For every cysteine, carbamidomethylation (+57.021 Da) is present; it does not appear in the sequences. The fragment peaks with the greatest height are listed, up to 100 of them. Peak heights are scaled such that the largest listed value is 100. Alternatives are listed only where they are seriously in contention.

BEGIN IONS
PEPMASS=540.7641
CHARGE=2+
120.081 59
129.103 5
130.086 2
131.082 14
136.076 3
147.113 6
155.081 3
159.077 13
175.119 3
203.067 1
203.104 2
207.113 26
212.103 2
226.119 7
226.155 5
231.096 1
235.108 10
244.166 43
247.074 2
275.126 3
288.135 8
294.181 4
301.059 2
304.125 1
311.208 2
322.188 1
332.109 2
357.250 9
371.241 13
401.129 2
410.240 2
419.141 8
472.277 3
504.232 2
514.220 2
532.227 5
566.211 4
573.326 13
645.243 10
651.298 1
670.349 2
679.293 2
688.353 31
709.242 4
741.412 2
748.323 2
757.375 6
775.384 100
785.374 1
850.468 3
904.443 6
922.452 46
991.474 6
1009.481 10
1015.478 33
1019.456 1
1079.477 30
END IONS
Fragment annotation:
- imm F, 120.081
- y1-H2O, 129.103
- y1-NH3, 130.086
- a2, 131.082
- y1, 147.113
- b2, 159.077
- SD internal, 203.067
- SF-CO internal, 207.113
- y2-H2O, 226.155
- SF internal, 235.108
- y2, 244.166
- b3-H2O, 288.135
- DTD internal, 332.109
- y3, 357.250
- SDTD internal, 419.141
- y4, 472.277
- y5, 573.326
- y6, 688.353
- y7-H2O, 757.375
- y7, 775.384
- y8-H2O, 904.443
- y8, 922.452
- y9-H2O, 991.474
- y9, 1009.481
Best match: ASFSDTDLPK
Estimated confidence: confident, 99%
Chemical formula: C47H73N11O18
Share of listed intensity explained: 73%
Cleavages seen: 9 of 9
Source protein: tRNA-dihydrouridine(20) synthase [NAD(P)+]-like (LOC113501091, A0A7E5WCL7)
Position in protein: 363-372
Order not fixed by the main ion series: none

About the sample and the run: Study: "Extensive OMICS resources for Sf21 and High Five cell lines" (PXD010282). Species in the dataset: Spodoptera frugiperda and Trichoplusia ni. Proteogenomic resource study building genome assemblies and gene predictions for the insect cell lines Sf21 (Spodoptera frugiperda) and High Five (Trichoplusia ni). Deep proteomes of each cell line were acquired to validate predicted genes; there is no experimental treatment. The sample: strain: High Five; material: cells; extract: tryptic peptides, high pH reversed-phase prefractionated; method: MaxQuant Andromeda peak list, HCD FTMS. Cleavage enzyme: trypsin. Fragment peaks have been charge-reduced to 1+ wherever their charge could be determined.